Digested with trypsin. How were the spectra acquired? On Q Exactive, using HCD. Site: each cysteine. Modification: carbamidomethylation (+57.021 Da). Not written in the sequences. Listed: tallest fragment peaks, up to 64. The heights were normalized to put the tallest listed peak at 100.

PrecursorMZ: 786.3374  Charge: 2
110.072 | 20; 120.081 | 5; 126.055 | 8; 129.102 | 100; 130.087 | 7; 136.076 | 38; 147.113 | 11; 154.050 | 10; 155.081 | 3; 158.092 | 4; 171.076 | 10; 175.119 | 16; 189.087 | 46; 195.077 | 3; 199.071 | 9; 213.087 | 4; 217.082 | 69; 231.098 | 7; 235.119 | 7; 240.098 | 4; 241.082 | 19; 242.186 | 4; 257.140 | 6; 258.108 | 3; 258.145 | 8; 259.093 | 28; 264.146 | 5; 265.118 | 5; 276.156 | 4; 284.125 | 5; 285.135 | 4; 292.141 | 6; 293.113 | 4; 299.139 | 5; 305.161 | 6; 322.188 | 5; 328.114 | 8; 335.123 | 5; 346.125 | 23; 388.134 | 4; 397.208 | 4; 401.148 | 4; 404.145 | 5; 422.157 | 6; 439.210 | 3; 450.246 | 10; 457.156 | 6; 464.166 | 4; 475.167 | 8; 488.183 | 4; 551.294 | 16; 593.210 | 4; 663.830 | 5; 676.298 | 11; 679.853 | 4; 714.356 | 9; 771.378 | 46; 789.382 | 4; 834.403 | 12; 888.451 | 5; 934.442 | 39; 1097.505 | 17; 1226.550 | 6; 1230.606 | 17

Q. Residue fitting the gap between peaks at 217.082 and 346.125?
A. The residue matching the gap of 129.043 is glutamate (E), residue mass 129.043.

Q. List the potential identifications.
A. SEEQ[Deamidated]YYGYTGAFR
How sure: very strong

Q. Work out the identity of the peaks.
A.
y1 +R: 175.12
y2 +F: 322.19
y4 +GA: 450.25
y5 +T: 551.29
y6 +Y: 714.36
y7 +G: 771.38
y8 +Y: 934.44
y9 +Y: 1097.51
y10 +Q[Deamidated]: 1226.55
b2 +SE: 217.08
b3 +E: 346.13
b4 +Q[Deamidated]: 475.17
y1-NH3: 158.09
y2-NH3: 305.16
b2-H2O: 199.07
b3-H2O: 328.11
b4-H2O: 457.16
a2: 189.09
internal EE-CO: 231.10
internal EE-H2O: 241.08
internal EE: 259.09
internal YT: 265.12
internal Q[Deamidated]Y: 293.11
internal EEQ[Deamidated]: 388.13
internal EQ[Deamidated]Y-H2O: 404.15
internal EQ[Deamidated]Y: 422.16
immonium F: 120.08
immonium Y: 136.08

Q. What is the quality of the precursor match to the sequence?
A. The mass error is +1.7 ppm, as the calculated m/z is 786.3361.

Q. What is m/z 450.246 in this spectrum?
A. The m/z 450.246 peak is y4, meaning the last 4 residues (GAFR), charge 1+.

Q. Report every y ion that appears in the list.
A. y1, y2, y4, y5, y6, y7, y8, y9 and y10.